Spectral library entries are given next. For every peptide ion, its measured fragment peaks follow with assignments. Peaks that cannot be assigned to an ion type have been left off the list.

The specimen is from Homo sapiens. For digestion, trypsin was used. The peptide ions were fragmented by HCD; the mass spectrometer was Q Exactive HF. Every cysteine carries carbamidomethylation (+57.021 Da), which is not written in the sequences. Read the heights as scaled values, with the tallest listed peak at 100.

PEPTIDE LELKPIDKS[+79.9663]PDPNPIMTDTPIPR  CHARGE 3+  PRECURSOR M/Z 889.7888
183.15 / 14.40 (int. PI-CO)
211.14 / 11.38 (int. PI)
212.10 / 27.90 (int. PN)
215.14 / 14.34 (a2)
242.19 / 61.00 (int. LK)
243.13 / 56.43 (b2)
272.17 / 16.47 (y2)
356.22 / 29.84 (b3)
454.27 / 8.15 (int. KPID)
482.31 / 21.27 (y4)
484.31 / 23.04 (b4)
570.81 / 42.94 (y10²⁺)
583.36 / 53.41 (y5)
609.84 / 11.12 (b11-H3PO4²⁺)
658.83 / 57.06 (b11²⁺)
676.36 / 57.06 (y12²⁺)
694.45 / 13.27 (b6)
698.38 / 8.76 (y6)
715.39 / 14.00 (b13-H3PO4²⁺)
715.89 / 14.53 (b13-H3PO4²⁺ iso1)
764.38 / 24.84 (b13²⁺)
799.43 / 28.35 (y7)
809.08 / 11.84 (y21³⁺)
809.48 / 10.90 (b7)
857.13 / 28.48 (prec-H3PO4³⁺)
857.47 / 64.88 (prec-H3PO4³⁺ iso1)
930.48 / 59.95 (y8)
937.57 / 13.46 (b8)
1006.60 / 15.87 (b9-H3PO4)
1043.55 / 36.19 (y9)
1092.53 / 51.65 (y19²⁺)
1093.03 / 100.00 (y19²⁺ iso1)
1140.61 / 92.55 (y10)
1218.67 / 20.38 (b11-H3PO4)
1316.65 / 44.20 (b11)
1351.71 / 53.52 (y12)
1429.77 / 9.38 (b13-H3PO4)
1563.78 / 10.33 (y14)
How sure: very strong

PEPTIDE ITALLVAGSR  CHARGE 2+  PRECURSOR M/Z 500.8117
158.09 / 18.62 (y1-NH3)
175.12 / 100.00 (y1)
187.14 / 20.09 (a2)
197.13 / 26.50 (b2-H2O)
215.14 / 11.83 (b2)
268.17 / 55.63 (b3-H2O)
286.18 / 20.30 (b3)
390.21 / 19.39 (y4)
489.28 / 34.41 (y5)
602.36 / 36.54 (y6)
786.48 / 40.44 (y8)
887.53 / 18.44 (y9)
How sure: very strong